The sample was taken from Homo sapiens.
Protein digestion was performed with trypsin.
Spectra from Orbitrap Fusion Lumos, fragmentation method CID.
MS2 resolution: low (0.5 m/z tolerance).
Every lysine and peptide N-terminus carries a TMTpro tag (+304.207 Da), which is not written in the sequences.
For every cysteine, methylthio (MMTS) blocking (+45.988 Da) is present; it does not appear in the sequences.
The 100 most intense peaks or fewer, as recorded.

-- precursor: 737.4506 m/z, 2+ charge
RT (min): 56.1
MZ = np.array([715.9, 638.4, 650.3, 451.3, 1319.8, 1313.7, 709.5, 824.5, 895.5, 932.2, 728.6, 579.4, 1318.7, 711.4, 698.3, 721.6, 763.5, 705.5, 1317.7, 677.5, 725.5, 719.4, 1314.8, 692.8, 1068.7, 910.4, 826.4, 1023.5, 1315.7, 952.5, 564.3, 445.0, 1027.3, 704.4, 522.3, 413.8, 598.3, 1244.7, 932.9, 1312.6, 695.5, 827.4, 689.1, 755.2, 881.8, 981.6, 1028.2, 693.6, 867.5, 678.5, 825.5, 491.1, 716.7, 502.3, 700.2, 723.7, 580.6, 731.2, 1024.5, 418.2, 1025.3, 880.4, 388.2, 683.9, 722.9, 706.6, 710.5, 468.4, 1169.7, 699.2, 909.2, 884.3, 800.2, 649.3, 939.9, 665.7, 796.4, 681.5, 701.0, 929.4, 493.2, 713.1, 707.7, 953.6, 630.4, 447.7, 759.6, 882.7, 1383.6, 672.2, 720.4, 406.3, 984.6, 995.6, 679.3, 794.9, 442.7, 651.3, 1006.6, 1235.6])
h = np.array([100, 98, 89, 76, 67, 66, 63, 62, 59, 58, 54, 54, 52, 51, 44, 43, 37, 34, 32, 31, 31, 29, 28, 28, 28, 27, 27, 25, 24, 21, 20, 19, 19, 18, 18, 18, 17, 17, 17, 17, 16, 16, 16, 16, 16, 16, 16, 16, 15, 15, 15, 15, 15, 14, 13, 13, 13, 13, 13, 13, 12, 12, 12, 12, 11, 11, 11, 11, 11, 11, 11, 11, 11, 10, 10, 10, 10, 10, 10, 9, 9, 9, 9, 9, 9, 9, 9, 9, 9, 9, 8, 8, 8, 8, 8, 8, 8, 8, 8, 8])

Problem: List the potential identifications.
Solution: TSAFIAGAK
Estimated confidence: 99%

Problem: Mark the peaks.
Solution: 406.3 -> b1; 451.3 -> y1; 493.2 -> b2; 522.3 -> y2; 564.3 -> b3; 579.4 -> y3; 580.6 -> y3 iso1; 650.3 -> y4; 651.3 -> y4 iso1; 711.4 -> b4; 728.6 -> precursor-H2O^2+; 763.5 -> y5; 824.5 -> b5; 825.5 -> b5 iso1; 895.5 -> b6; 910.4 -> y6; 952.5 -> b7; 953.6 -> b7 iso1; 981.6 -> y7; 1006.6 -> b8-NH3; 1023.5 -> b8; 1024.5 -> b8 iso1; 1068.7 -> y8

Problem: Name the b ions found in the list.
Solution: b1, b2, b3, b4, b5, b6, b7 and b8.

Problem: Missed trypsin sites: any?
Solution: None present.

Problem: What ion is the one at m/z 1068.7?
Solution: Ion: y8. m/z: 1068.7. Corresponds to the last 8 residues (SAFIAGAK), charge 1+.

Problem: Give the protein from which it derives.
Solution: Activating signal cointegrator 1 complex subunit 3 (ASCC3, Q8N3C0), residues 415 to 423.